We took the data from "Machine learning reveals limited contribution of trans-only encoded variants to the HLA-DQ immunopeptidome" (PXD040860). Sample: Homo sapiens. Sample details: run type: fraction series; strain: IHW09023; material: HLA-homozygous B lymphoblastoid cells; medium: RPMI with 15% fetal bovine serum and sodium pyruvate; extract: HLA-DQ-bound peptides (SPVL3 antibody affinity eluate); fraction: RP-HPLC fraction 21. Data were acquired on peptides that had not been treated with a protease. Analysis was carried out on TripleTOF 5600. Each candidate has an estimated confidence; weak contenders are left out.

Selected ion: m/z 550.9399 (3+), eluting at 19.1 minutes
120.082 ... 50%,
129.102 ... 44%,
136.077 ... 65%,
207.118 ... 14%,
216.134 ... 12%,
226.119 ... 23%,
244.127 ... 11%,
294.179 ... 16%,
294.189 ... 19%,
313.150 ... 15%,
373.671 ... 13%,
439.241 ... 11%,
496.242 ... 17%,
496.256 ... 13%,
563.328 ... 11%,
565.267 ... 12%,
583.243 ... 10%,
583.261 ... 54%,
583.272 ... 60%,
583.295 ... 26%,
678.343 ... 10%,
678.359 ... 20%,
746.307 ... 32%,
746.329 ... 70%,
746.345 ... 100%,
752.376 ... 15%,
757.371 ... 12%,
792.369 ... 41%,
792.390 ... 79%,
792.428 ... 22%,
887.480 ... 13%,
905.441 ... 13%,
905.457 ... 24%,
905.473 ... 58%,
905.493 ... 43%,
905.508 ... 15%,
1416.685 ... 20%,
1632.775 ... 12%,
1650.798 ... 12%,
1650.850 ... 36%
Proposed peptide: FSSKLDNIYSSDKF (confidence 99%)
Modifications: none
Elemental formula: C75H111N17O25
Mass error: +2.5 ppm
Backbone bonds with an ion: 9 of 13
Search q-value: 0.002
Source protein: Apolipoprotein B-100 (APOB, P04114)
Taxon: Homo sapiens
Observed mass: 1649.798 Da
Residues whose order the peaks leave open: S3-L5, S11-D12, K13-F14
Annotation:
- b7, 792.39
- y6, 746.33
- imm(Y), 136.08
- y5, 583.27
- b8, 905.47
- imm(F), 120.08
- y12, 1416.69
- y4, 496.24
- y2, 294.18
- y13(2+), 752.38
- y6(2+), 373.67
- y5-H2O, 565.27
- p, 1650.80
- int SK, 216.13
- b5, 563.33
- int DK, 244.13
- b6, 678.34